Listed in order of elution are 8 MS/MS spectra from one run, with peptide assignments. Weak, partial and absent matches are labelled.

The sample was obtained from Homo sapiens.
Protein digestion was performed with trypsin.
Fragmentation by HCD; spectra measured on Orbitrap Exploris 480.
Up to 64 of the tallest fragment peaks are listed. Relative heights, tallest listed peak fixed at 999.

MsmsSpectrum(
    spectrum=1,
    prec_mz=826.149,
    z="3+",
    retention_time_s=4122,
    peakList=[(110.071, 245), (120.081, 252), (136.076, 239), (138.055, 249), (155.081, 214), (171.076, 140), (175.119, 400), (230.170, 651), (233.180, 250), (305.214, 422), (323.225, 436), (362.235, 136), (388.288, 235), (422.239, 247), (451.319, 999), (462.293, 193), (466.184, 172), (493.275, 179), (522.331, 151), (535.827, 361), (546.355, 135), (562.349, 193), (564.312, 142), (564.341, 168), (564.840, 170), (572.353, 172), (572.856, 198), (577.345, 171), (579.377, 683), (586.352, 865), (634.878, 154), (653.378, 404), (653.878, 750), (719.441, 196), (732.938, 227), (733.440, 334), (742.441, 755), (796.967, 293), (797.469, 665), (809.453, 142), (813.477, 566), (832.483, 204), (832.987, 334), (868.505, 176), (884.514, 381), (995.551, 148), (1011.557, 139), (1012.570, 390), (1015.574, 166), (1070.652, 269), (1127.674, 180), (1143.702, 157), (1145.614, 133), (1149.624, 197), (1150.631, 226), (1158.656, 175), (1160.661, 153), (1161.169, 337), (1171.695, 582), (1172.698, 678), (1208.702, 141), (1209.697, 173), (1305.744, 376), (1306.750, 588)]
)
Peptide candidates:
1. (tmtpro)-GK(tmtpro)EFTPPVQAAYQK(tmtpro) (99%)
Modified residues: a TMTpro tag on the N-terminus, a TMTpro tag on K2 and a TMTpro tag on K14
Matched intensity: 62%
Neutral mass: 2475.425 Da
Peptide ends: one end was not made by the enzyme
Explained peaks:
- y1, 451.319
- b5(2+), 586.352
- y3, 742.441
- y2, 579.377
- b5 13C, 1172.698
- y9 13C, 1306.750
- b5, 1171.695
- y4, 813.477
- intact tag, 305.214
- y9(2+), 653.378
- y6, 1012.570
- y5, 884.514
- y9, 1305.744
- b4(2+), 535.827
- b8(2+) 13C, 733.440
- b10(2+) 13C, 832.987
- b9(2+), 796.967
- b4, 1070.652
- imm. F, 120.081
- PPVQ internal, 422.239
- imm. Y, 136.076
- b8(2+), 732.938
- b10(2+), 832.483
- y2-17, 562.349
- b3(2+), 462.293
- PPVQA internal, 493.275
- y8 13C, 1209.697
- b5-18(2+), 577.345
- a5, 1143.702
- b6(2+), 634.878
- y6-17, 995.551
- PPVQAA internal, 564.312
- y8, 1208.702
- b1, 362.235

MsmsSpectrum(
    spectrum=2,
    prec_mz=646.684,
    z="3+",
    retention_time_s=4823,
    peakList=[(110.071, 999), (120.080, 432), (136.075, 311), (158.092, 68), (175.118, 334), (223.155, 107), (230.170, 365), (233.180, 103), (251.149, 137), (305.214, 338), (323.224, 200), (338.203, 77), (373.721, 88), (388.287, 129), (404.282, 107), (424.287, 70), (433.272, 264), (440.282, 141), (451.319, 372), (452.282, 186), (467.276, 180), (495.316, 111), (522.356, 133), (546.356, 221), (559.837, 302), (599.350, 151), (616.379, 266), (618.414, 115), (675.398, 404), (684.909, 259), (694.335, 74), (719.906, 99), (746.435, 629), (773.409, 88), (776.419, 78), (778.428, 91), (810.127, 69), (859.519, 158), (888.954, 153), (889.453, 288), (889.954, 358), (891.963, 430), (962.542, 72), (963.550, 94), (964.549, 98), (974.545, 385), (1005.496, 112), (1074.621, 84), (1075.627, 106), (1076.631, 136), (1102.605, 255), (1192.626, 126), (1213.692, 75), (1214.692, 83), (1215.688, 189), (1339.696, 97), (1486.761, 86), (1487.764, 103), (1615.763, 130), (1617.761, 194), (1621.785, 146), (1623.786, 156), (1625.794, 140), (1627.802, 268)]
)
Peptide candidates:
1. (tmtpro)-FFFSGDK(tmtpro)YYR (80%)
2. something unlisted (20%)
Neutral mass: 1937.030 Da
Explained peaks:
- imm. F, 120.080
- intact tag, 305.214
- y1, 175.118
- imm. Y, 136.075
- b1, 452.282
- y4(2+), 467.276
- b2, 599.350
- y7, 1192.626
- b6, 1005.496
- y9 13C, 1487.764
- y8, 1339.696
- y9, 1486.761
- a1, 424.287
- y1-17, 158.092

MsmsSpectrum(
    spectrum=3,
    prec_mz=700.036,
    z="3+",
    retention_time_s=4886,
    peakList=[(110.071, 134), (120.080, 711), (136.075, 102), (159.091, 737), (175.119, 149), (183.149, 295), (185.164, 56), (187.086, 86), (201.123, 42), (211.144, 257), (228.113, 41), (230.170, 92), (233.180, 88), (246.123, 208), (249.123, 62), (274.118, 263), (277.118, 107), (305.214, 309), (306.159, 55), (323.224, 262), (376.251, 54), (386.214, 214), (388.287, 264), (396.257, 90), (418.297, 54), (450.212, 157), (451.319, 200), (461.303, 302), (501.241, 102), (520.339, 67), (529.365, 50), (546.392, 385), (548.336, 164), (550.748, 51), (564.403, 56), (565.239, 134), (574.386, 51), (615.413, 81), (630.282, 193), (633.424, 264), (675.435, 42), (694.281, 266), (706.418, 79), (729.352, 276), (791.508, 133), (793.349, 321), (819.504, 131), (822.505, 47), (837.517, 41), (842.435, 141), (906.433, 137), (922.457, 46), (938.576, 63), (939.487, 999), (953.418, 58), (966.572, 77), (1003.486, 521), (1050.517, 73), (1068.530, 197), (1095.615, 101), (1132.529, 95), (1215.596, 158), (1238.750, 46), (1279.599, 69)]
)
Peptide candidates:
1. LK(tmtpro)SWFEPLVEDM(ox)QR (99%)
Modified residues: a TMTpro tag on K2 and oxidation on M12
Matched intensity: 75%
Neutral mass: 2097.086 Da
Explained peaks:
- y8-64, 939.487
- imm. W, 159.091
- imm. F, 120.080
- y8, 1003.486
- b2, 546.392
- y6, 793.349
- intact tag, 305.214
- PL-28 internal, 183.149
- y6-64, 729.352
- y5, 694.281
- b3, 633.424
- y4-18(2+), 274.118
- PL internal, 211.144
- y3-64, 386.214
- y9-64, 1068.530
- y5-64, 630.282
- y10-64, 1215.596
- y3, 450.212
- y1, 175.119
- y7-64, 842.435
- y7, 906.433
- y4, 565.239
- a4, 791.508
- b4, 819.504
- FE internal, 277.118
- y4-64, 501.241
- b6, 1095.615
- y9, 1132.529
- b3-18, 615.413
- K(tmtpro)SW internal, 706.418
- b5, 966.572
- y10, 1279.599
- K(tmtpro)S internal, 520.339
- a5, 938.576
- FE-28 internal, 249.123
- b2-17, 529.365

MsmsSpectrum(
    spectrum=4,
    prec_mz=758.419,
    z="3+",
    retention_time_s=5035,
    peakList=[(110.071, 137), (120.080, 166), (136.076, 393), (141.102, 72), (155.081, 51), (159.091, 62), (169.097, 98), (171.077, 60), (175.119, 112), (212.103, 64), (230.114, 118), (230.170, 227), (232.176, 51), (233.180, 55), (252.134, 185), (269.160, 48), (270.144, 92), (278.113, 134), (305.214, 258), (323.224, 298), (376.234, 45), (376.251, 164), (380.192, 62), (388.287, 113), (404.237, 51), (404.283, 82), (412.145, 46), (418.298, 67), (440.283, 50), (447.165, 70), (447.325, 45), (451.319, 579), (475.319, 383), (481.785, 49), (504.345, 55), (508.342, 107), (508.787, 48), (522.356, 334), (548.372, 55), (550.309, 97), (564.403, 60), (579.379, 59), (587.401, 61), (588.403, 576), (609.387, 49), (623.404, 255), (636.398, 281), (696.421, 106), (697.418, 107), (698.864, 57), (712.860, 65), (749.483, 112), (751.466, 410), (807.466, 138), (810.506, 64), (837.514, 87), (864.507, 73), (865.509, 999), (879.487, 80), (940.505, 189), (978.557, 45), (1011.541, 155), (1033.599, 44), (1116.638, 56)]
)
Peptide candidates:
1. (tmtpro)-AVIYNPATQADW(ox)TAK(tmtpro) (75%)
2. something unlisted (25%)
Neutral mass: 2272.235 Da
Explained peaks:
- b5, 865.509
- y1, 451.319
- b3, 588.403
- b4, 751.466
- imm. Y, 136.076
- b2, 475.319
- y2, 522.356
- intact tag, 305.214
- y3, 623.404
- y5, 940.505
- PAT-18 internal, 252.134
- b1, 376.251
- y6, 1011.541
- y4-18, 807.466
- YN internal, 278.113
- TQ internal, 230.114
- PA internal, 169.097
- PAT internal, 270.144
- a5, 837.514
- PA-28 internal, 141.102
- NP internal, 212.103
- imm. W, 159.091
- b8-18, 1116.638
- y2-18, 504.345
- y4-18(2+), 404.237
- a2, 447.325
- b7, 1033.599

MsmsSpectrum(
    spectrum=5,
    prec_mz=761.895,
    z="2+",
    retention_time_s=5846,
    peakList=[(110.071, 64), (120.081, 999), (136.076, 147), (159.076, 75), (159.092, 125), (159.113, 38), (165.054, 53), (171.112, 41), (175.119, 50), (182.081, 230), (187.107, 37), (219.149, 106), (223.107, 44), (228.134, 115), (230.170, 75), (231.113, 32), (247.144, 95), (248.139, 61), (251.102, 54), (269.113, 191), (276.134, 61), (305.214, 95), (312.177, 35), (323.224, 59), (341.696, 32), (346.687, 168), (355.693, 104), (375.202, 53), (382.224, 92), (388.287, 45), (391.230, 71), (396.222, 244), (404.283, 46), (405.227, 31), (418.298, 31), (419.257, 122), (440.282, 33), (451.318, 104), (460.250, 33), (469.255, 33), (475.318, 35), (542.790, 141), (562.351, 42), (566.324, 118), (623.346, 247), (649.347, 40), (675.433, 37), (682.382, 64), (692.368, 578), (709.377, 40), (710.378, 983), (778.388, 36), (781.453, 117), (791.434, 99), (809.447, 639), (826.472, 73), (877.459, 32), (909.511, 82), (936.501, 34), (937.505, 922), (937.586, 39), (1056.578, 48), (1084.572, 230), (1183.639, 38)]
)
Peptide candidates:
1. (tmtpro)-NFGSVQFVASY (99%)
Modified residues: a TMTpro tag on the N-terminus
Matched intensity: 76%
Neutral mass: 1521.775 Da
Peptide ends: one end was not made by the enzyme
Explained peaks:
- imm. F, 120.081
- b4, 710.378
- b6, 937.505
- b5, 809.447
- b4-18, 692.368
- b3, 623.346
- y1, 182.081
- b7, 1084.572
- y2, 269.113
- imm. Y, 136.076
- b1, 419.257
- b2, 566.324
- a5, 781.453
- VQ internal, 228.134
- FV-28 internal, 219.149
- b5-18, 791.434
- FV internal, 247.144
- intact tag, 305.214
- a6, 909.511
- AS internal, 159.076
- a4, 682.382
- QF internal, 276.134
- QF-28 internal, 248.139
- y2-18, 251.102
- VQF internal, 375.202
- a7, 1056.578
- VA internal, 171.112
- SV-28 internal, 159.113
- b8, 1183.639
- SV internal, 187.107

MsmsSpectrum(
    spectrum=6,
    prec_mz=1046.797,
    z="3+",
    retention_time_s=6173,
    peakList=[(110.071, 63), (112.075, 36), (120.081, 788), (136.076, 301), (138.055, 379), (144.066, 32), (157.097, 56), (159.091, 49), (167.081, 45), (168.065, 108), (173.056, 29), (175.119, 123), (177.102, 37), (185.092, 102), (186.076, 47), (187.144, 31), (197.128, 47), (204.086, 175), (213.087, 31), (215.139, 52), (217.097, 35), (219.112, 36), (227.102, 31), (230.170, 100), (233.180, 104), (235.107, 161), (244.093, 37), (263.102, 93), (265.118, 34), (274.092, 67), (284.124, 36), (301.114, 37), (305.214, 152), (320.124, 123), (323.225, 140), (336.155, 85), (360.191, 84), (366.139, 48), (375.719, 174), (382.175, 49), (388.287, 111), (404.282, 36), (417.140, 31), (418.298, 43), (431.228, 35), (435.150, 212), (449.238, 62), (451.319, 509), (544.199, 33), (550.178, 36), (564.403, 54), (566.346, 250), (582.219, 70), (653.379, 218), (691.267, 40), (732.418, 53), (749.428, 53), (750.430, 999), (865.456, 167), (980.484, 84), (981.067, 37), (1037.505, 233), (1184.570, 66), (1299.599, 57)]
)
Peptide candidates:
1. LTYAYFAGGDAGDAFDGFDFGDDPSDK(tmtpro) (90%)
Modified residues: a TMTpro tag on K27
Matched intensity: 72%
Neutral mass: 3137.369 Da
Explained peaks:
- y4, 750.430
- imm. F, 120.081
- y1, 451.319
- imm. Y, 136.076
- y2, 566.346
- y7, 1037.505
- y3, 653.379
- DGFD internal, 435.150
- y4(2+), 375.719
- y5, 865.456
- YA internal, 235.107
- intact tag, 305.214
- FDG internal, 320.124
- PS internal, 185.092
- FD internal, 263.102
- TYA internal, 336.155
- y6, 980.484
- b3-18, 360.191
- y8, 1184.570
- b4, 449.238
- y9, 1299.599
- PS-28 internal, 157.097
- y4-18, 732.418
- b2, 215.139
- AYF internal, 382.175
- b2-18, 197.128
- PS-18 internal, 167.081
- GDA internal, 244.093
- AGGD internal, 301.114
- FA internal, 219.112
- b4-18, 431.228
- TY internal, 265.118
- a2, 187.144
- DP internal, 213.087
- GD internal, 173.056

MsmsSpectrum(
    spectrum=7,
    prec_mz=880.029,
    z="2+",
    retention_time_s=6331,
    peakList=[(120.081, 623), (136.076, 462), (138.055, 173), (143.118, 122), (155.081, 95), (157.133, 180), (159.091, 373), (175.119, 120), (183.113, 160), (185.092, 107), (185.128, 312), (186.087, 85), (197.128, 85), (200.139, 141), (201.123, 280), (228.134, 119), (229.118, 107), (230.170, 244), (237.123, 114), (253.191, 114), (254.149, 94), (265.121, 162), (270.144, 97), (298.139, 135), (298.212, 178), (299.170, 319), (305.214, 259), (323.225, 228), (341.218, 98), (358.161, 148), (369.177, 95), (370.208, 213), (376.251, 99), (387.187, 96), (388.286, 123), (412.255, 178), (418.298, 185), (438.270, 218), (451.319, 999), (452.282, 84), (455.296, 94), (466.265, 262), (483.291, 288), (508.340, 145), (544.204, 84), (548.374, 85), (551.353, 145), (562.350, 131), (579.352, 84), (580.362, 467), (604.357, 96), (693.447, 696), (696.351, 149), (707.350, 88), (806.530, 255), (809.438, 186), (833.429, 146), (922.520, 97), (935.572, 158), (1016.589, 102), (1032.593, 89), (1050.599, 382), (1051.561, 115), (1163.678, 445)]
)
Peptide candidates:
1. IAIANIIDEIIEK(tmtpro) (99%)
Modified residues: a TMTpro tag on K13
Matched intensity: 49%
Neutral mass: 1758.043 Da
Explained peaks:
- y1, 451.319
- y3, 693.447
- y2, 580.362
- y7, 1163.678
- y6, 1050.599
- IAN internal, 299.170
- b2, 185.128
- b5, 483.291
- b5-17, 466.265
- intact tag, 305.214
- y4, 806.530
- AIAN internal, 370.208
- a2, 157.133
- b3, 298.212
- IANI internal, 412.255
- y5, 935.572
- IDE internal, 358.161
- y2-18, 562.350
- NII internal, 341.218
- a5, 455.296
- y6-18, 1032.593
- b6-17, 579.352

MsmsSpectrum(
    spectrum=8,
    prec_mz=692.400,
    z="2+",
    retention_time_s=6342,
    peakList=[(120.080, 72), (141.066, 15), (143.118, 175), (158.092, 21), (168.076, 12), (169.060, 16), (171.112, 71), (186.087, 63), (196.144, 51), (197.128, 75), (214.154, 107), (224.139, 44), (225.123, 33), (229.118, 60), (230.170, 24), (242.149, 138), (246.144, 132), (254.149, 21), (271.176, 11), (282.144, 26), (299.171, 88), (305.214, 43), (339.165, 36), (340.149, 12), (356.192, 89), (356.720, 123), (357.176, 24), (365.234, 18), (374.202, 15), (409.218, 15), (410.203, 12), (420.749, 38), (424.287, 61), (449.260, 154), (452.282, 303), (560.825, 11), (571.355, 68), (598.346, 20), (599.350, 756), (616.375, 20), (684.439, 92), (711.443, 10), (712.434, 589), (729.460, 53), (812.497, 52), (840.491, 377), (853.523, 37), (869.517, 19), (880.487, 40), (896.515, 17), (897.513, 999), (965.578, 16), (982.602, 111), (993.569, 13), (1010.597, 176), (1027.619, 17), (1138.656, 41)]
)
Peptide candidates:
1. (tmtpro)-FFLQGIQLN (99%)
Modified residues: a TMTpro tag on the N-terminus
Matched intensity: 84%
Neutral mass: 1382.785 Da
Peptide ends: one end was not made by the enzyme
Explained peaks:
- b5, 897.513
- b2, 599.350
- b3, 712.434
- b4, 840.491
- b1, 452.282
- b6, 1010.597
- GI-28 internal, 143.118
- LQ internal, 242.149
- y2, 246.144
- a6, 982.602
- LQ-28 internal, 214.154
- a3, 684.439
- y3-18, 356.192
- LQG internal, 299.171
- imm. F, 120.080
- GI internal, 171.112
- a2, 571.355
- QG internal, 186.087
- a1, 424.287
- y2-17, 229.118
- a4, 812.497
- intact tag, 305.214
- b7, 1138.656
- b5-17, 880.487
- y3-17, 357.176
- QG-28 internal, 158.092
- a5, 869.517
- y3, 374.202
- b6-17, 993.569